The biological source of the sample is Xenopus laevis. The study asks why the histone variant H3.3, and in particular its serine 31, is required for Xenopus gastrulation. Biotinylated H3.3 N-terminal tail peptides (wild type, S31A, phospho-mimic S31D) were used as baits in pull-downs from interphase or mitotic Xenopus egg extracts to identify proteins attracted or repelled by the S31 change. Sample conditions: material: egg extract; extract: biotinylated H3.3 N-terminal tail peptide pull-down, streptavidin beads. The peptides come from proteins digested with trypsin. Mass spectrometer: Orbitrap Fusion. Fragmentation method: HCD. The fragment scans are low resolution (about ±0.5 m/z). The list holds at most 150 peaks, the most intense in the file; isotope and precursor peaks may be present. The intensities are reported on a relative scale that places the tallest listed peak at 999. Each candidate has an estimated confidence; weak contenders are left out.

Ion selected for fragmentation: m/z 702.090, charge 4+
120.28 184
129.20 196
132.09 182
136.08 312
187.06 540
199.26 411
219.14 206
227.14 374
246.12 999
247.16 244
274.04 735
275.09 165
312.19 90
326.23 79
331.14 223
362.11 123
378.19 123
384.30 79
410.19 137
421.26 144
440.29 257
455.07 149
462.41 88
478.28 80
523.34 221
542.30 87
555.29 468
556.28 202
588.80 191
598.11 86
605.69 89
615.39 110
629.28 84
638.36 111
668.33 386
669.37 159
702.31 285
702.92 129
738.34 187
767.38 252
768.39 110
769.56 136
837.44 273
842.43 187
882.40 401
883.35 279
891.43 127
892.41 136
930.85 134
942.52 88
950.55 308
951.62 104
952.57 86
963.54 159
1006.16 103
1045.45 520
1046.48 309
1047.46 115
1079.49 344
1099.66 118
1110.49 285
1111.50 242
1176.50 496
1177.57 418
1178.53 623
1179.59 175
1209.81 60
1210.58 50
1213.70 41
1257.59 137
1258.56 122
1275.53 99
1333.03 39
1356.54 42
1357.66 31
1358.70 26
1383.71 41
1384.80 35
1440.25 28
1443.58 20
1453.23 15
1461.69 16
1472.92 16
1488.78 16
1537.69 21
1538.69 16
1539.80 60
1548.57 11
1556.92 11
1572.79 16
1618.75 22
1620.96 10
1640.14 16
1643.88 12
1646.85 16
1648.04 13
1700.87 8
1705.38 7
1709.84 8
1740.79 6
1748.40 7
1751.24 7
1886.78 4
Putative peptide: SWFAGDKITYVDFVMYDVLDQHR (0.99)
Modified residues: none; Theoretical neutral mass: 2804.3268 Da; Matched intensity: 47%; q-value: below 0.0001; Neutral mass: 2804.331 Da; Order taken from the database: S1-W2, A4-V11, H22-R23
Matched peaks: 136.08 -> immonium Y | 246.12 -> a2 | 274.04 -> b2 | 312.19 -> y2 | 384.30 -> y6 2+ | 421.26 -> b3 | 440.29 -> y3 | 523.34 -> y8 2+ | 555.29 -> y4 | 556.28 -> y4 iso1 | 588.80 -> y9 2+ | 638.36 -> y10 2+ | 668.33 -> y5 | 669.37 -> y5 iso1 | 767.38 -> y6 | 768.39 -> y6 iso1 | 769.56 -> y12 2+ | 882.40 -> y7 | 883.35 -> y7 iso1 | 891.43 -> y14-H2O 2+ | 1045.45 -> y8 | 1046.48 -> y8 iso1 | 1176.50 -> y9 | 1177.57 -> y9 iso1 | 1257.59 -> y10-H2O or y21-H2O 2+ | 1275.53 -> y10 | 1383.71 -> b12 | 1384.80 -> b12 iso1 | 1537.69 -> y12 | 1538.69 -> y12 iso1 | 1618.75 -> y13-H2O